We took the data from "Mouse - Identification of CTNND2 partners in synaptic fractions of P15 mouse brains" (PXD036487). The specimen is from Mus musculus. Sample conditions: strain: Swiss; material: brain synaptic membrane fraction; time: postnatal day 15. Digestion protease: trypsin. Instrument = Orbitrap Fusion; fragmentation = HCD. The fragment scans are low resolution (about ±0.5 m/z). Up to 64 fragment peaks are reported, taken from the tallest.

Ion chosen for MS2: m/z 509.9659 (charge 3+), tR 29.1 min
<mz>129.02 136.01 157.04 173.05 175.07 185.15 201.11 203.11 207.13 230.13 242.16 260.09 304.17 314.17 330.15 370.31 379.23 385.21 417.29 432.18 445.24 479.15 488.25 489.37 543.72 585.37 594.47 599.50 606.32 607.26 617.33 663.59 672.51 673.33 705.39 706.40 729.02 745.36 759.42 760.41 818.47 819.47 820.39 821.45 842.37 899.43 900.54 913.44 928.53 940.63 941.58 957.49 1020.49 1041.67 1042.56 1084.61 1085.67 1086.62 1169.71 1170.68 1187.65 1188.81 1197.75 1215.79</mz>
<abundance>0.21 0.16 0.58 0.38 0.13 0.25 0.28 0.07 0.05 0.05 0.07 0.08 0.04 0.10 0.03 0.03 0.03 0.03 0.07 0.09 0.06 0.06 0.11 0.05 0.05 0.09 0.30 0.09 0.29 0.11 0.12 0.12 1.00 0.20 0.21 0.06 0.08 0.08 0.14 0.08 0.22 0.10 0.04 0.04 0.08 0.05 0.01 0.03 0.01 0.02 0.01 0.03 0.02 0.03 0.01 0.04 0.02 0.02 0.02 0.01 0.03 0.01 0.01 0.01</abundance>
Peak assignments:
m/z 260.09: y2
m/z 445.24: y4
m/z 957.49: y8
m/z 479.15: y8^2+
m/z 543.72: y9^2+
m/z 1187.65: y10
m/z 594.47: y10^2+
m/z 672.51: y12^2+
m/z 729.02: y13^2+
m/z 185.15: b2
m/z 129.02: y1-H2O
m/z 370.31: y3-H2O
m/z 585.37: y10-H2O^2+
m/z 663.59: y12-H2O^2+
m/z 157.04: a2
m/z 1188.81: y10 iso1
First choice: ALGVTEDRLKGQLK (confidence 99%)
Formula: C66H118N20O21 | Precursor error: -1.4 ppm | Explained intensity: 43% | Bond coverage: 7 of 13 | Protein: Mitochondrial proton/calcium exchanger protein (Letm1, Q9Z2I0) | Position in protein: 385-398 | Neutral mass: 1526.876 Da